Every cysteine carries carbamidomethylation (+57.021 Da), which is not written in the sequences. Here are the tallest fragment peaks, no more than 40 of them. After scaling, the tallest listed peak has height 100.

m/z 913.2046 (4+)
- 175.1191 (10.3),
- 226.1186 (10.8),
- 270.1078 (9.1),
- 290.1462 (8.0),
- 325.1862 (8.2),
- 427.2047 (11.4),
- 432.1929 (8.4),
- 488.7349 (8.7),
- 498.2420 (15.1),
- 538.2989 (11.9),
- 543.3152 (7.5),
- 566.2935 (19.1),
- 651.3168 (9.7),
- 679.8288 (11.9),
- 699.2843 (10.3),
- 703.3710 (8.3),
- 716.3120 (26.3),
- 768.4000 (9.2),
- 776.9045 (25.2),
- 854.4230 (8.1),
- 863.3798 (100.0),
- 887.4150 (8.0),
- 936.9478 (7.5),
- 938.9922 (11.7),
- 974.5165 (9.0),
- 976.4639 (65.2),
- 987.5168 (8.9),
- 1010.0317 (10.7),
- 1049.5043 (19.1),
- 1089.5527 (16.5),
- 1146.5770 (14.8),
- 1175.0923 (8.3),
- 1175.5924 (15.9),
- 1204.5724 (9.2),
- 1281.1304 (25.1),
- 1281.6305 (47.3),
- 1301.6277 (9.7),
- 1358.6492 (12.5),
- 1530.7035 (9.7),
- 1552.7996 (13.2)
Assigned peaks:
175.12: y1
290.15: y2
427.20: y3
498.24: y4
716.31: y5
863.38: y6
432.19: y6++
976.46: y7
488.73: y7++
1089.55: y8
1204.57: y9
1301.63: y10
651.32: y10++
1358.65: y11
679.83: y11++
1530.70: y13
887.42: y16++
936.95: y17++
1049.50: y19++
566.29: b5
703.37: b12++
1552.80: b13
776.90: b13++
938.99: b16++
974.52: b17++
1010.03: b18++
1146.58: b21++
1175.09: b22++
1281.13: b24++
854.42: b24+++
699.28: y5-NH3
538.30: a5
226.12: internal PQ
270.11: internal DGP
325.19: internal PQV
1175.59: b22++ iso1
1281.63: b24++ iso1
Peptide call: VTVEHPDKLEEKFPQVAATGDGPDIIFW(diox)AHDR - fairly high
Modified residues: dioxidation on W28
Share of listed intensity explained: 96%
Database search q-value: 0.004
From protein: Maltose/maltodextrin-binding periplasmic protein (malE, P0AEX9)
Position in protein: 61-92
Precursor neutral mass: 3648.789 Da
Residues whose order the peaks leave open: V1-H5, P6-K12, P14-Q15, G20-D21

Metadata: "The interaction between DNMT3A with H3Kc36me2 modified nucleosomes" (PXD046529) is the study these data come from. The sample under study is from Homo sapiens. The sample: material: recombinant DNMT3A1 (1-427) in complex with H3Kc36me2 nucleosomes; treatment: EDC/sulfo-NHS cross-linking; extract: gel bands above DNMT3A1 1-427, tryptic digest. The peptides come from proteins digested with trypsin. The instrument in this experiment was Orbitrap Fusion Lumos.